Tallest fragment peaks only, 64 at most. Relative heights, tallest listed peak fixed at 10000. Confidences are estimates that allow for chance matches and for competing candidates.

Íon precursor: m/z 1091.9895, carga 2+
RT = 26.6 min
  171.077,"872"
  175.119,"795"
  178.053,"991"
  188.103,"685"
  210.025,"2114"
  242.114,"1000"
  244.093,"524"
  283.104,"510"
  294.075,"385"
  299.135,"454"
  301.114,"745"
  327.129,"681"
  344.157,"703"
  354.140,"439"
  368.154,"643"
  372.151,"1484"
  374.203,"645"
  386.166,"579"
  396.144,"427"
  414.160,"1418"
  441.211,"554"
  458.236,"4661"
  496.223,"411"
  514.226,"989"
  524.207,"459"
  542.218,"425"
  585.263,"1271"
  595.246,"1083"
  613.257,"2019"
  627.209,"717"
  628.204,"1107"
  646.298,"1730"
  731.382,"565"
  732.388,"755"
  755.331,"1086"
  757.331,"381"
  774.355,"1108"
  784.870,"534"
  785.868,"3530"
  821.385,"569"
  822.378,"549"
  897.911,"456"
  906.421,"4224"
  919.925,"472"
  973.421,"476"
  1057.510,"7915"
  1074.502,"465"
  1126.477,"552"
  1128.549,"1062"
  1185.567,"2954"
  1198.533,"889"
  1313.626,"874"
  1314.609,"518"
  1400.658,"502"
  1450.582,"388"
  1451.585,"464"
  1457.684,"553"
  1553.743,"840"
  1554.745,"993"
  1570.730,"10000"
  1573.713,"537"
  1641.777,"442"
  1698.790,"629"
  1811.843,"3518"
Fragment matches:
m/z 1570.730: y16
m/z 1057.510: y10
m/z 458.236: y4
m/z 906.421: y19++
m/z 785.868: y16++
m/z 1811.843: y19
m/z 1185.567: y12
m/z 613.257: b8
m/z 646.298: y6
m/z 372.151: b5
m/z 585.263: a8
m/z 774.355: y7
m/z 595.246: b8-H2O
m/z 1128.549: y11
m/z 242.114: int(GAP[+15.9949])
m/z 514.226: a7
m/z 1313.626: y13
m/z 171.077: int(P[+15.9949]G)
m/z 175.119: y1
m/z 301.114: b4
m/z 344.157: y3-NH3
m/z 1698.790: y18
m/z 386.166: int(P[+15.9949]GSQ)
m/z 821.385: y17++
m/z 441.211: y4-NH3
m/z 1457.684: y15
m/z 1126.477: b14
m/z 244.093: b3
m/z 283.104: b4-H2O
m/z 1400.658: y14
m/z 524.207: b7-H2O
m/z 897.911: y19-NH3++
m/z 299.135: int(GAP[+15.9949]G)
m/z 1641.777: y17
m/z 354.140: b5-H2O
m/z 542.218: b7
m/z 757.331: y7-NH3
Leading candidate: GDAGAP[+15.9949]GAP[+15.9949]GSQGAP[+15.9949]GLQGMPGER [75%]

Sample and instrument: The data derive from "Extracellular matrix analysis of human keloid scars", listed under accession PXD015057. Sampled organism(s): Homo sapiens. Sample conditions: material: dermis (de-epithelialized skin); extract: 0.5 M sodium chloride (loosely bound ECM fraction). The protease used was trypsin. Instrument: Q Exactive.